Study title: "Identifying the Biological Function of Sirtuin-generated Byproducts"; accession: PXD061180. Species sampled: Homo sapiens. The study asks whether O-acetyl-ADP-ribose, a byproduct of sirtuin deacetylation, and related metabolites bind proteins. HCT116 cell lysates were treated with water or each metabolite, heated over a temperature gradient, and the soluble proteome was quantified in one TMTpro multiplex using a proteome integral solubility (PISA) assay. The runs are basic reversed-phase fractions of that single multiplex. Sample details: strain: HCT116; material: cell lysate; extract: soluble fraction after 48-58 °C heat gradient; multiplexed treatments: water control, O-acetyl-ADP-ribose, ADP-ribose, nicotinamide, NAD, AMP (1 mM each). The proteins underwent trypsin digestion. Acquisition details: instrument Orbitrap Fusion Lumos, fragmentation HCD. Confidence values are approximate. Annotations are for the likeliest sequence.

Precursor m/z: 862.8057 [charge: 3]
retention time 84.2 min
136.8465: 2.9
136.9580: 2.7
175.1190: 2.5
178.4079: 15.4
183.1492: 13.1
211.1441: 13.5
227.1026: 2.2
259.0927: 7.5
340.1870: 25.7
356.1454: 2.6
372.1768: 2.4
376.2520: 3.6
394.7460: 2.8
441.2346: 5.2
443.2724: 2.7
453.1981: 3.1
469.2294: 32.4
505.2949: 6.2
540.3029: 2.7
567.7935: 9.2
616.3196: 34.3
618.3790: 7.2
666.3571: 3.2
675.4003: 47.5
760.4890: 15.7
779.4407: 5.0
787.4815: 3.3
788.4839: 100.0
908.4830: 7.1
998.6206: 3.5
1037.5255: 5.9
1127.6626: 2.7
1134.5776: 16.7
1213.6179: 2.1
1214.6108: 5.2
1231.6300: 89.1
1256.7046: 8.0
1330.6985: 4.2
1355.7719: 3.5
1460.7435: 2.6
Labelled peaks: y1 +R at 175.1190, y5 at 666.3571, y6 +I at 779.4407, y7 +E at 908.4830, y8 +E at 1037.5255, y9 +P at 1134.5776, y9²⁺ at 567.7935, y10 +P at 1231.6300, y10²⁺ at 616.3196, y11 +V at 1330.6985, b1 +(+304.21)-A at 376.2520, b2 +E at 505.2949, b3 +L at 618.3790, b4 +G at 675.4003, b5 +I at 788.4839, b7 +PL at 998.6206, b8 +E at 1127.6626, b9 +E at 1256.7046, b10 +V at 1355.7719, y10-H2O at 1213.6179, y10-NH3 at 1214.6108, a5 at 760.4890, int(IP-CO) at 183.1492, int(IP) at 211.1441, int(PE) at 227.1026, int(EE) at 259.0927, int(PLE) at 340.1870, int(PEE) at 356.1454, int(LEE) at 372.1768, int(PPEE) at 453.1981, int(PLEE) at 469.2294
ID: (+304.21)-AELGIPLEEVPPEEINYLTR (confidence 0.99)
Modifications: a TMTpro tag on the N-terminus; Molecular formula: C111[13C]7H189N25[15N]2O37; Calculated monoisotopic mass: 2585.3913 Da; Error: +1.5 ppm; Matched intensity: 92%; Source protein: Isopentenyl-diphosphate Delta-isomerase 1 (IDI1, Q13907); Residues: 114-133; Organism: Homo sapiens